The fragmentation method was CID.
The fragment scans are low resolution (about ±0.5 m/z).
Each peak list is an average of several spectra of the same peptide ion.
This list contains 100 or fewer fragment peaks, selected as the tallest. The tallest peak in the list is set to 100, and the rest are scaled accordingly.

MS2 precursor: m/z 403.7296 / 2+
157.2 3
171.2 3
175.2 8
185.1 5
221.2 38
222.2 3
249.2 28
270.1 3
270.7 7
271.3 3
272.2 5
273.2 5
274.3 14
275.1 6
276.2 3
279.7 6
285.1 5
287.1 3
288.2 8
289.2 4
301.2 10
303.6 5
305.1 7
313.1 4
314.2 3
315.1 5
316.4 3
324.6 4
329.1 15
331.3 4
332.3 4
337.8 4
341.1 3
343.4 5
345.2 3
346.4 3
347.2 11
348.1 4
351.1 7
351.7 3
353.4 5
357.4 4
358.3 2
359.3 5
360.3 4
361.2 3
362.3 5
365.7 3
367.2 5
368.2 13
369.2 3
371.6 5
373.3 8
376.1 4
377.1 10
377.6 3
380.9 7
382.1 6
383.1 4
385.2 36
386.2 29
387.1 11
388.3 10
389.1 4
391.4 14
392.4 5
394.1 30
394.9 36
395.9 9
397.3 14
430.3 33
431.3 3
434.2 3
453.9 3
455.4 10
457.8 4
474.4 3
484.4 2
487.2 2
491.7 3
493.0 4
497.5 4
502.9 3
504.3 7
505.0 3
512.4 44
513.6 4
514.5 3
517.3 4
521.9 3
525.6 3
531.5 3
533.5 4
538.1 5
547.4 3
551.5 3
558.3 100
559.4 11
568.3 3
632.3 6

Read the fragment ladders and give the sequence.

The neutral mass of the precursor (m/z 403.7296, 2+) is 805.445 Da.

Start at 19.018 (water plus a proton) and follow the y series from the C-terminus:
y1 175.2: +156.2 = R
y2 274.3: +99.1 = V
y3 373.3: +99.0 = V
y4 430.3: +57.0 = G
y5 558.3: +128.0 = K/Q
Gap from the last y ion to MH+: 248.2 = a mass that would fit F + T, or M(+15.99) + T

b ladder from the N-terminus, baseline proton = 1.007:
b2 249.2: +248.2 = a mass that would fit F + T, or M(+15.99) + T
b3 377.1: +127.9 = K/Q
b4 434.2: +57.1 = G
Last b ion to MH+ minus water: 354.2 = an open gap

The steps fix <gap 248.2>(K/Q)GVVR, where a mass stands for residues that they leave open.

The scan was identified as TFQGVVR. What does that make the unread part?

- TF: calculated 248.116, observed 248.2
Its calculated mass is 805.445 Da, and the precursor gives 805.445.

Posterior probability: 0.98
Identified fragments: 175.2 y1, 221.2 a2, 249.2 b2, 274.3 y2, 373.3 y3, 377.1 b3, 394.9 precursor-H2O 2+, 430.3 y4, 431.3 y4 isotope, 434.2 b4, 558.3 y5, 559.4 y5 isotope